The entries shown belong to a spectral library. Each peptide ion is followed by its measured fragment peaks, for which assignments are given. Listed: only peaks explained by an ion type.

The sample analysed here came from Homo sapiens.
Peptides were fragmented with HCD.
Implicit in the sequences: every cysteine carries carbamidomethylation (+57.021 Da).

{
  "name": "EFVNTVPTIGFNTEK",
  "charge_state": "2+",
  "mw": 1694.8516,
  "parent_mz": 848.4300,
  "ms2": [[120.0815,164,"immonium F"],[129.1030,124,"y1-H2O"],[130.0870,27,"y1-NH3"],[143.1184,46,"int IG-CO"],[147.1131,44,"y1"],[171.1135,28,"int IG"],[198.0872,29,"int NT-H2O"],[199.1077,23,"int PT"],[201.1244,29,"int TV"],[214.1201,29,"int VN"],[216.0984,96,"int NT"],[249.1237,90,"a2"],[258.1457,33,"y2-H2O"],[259.1077,19,"b2-H2O"],[262.1191,72,"int FN"],[276.1565,29,"y2"],[277.1192,166,"b2"],[297.1574,111,"int VNT-H2O"],[315.1669,30,"int VNT"],[358.1766,21,"b3-H2O"],[376.1879,83,"b3"],[491.2467,76,"y4"],[573.2708,127,"b5-H2O"],[591.2819,36,"b5"],[638.3101,34,"y5"],[672.3381,43,"b6-H2O"],[673.3240,28,"b6-NH3"],[695.3397,172,"y6"],[808.4194,33,"y7"],[988.5204,45,"y9-H2O"],[1006.5243,999,"y9"],[1105.5894,120,"y10"],[1206.6554,71,"y11"],[1320.6863,100,"y12"]]
}
P(correct): 0.90

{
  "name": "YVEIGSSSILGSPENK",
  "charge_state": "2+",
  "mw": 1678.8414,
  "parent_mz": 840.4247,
  "ms2": [[102.0549,43,"immonium E"],[129.1017,119,"y1-H2O"],[136.0751,431,"immonium Y"],[147.1115,105,"y1"],[171.1121,39,"int IG"],[215.1379,114,"int EI-CO"],[229.1179,65,"int VE"],[235.1430,919,"a2"],[243.1329,56,"int EI"],[244.1279,54,"y2-NH3"],[261.1540,141,"y2"],[263.1378,606,"b2"],[342.2019,38,"int VEI"],[392.1798,736,"b3"],[469.2375,40,"y4-H2O"],[477.2688,68,"a4"],[487.2491,999,"y4"],[505.2634,175,"b4"],[562.2827,48,"b5"],[574.2809,340,"y5"],[631.3011,642,"y6"],[649.3079,48,"b6"],[709.3569,172,"y14 2+"],[736.3494,53,"b7"],[744.3853,428,"y7"],[831.4221,71,"p-H2O 2+"],[831.9214,129,"p-NH3 2+"],[857.4671,156,"y8"],[918.4521,62,"b9-H2O"],[944.5021,77,"y9"],[1031.5360,260,"y10"],[1049.5458,128,"b10"],[1106.5620,54,"b11"],[1118.5669,216,"y11"],[1175.5853,891,"y12"],[1193.6022,77,"b12"],[1288.6729,392,"y13"],[1417.7209,312,"y14"]]
}
P(correct): 0.99

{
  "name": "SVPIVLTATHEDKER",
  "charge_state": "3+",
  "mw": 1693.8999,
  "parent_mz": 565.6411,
  "ms2": [[159.1130,485,"a2"],[175.1196,211,"y1"],[187.1084,124,"b2"],[310.2132,177,"int VPI"],[407.1982,60,"y6 2+"],[432.2620,87,"y3"],[493.2396,61,"y8 2+"],[503.6085,668,"y13 3+"],[543.7635,245,"y9 2+"],[547.2819,51,"y4"],[600.3058,360,"y10 2+"],[640.8361,78,"y11-H2O 2+"],[649.8403,999,"y11 2+"],[676.3307,62,"y5"],[706.3875,241,"y12 2+"],[754.9090,413,"y13 2+"],[755.4088,432,"y13 2+ iso1"],[813.3848,120,"y6"],[914.4325,121,"y7"],[985.4717,104,"y8"],[1086.5200,156,"y9"],[1199.6058,82,"y10"]]
}
P(correct): 0.99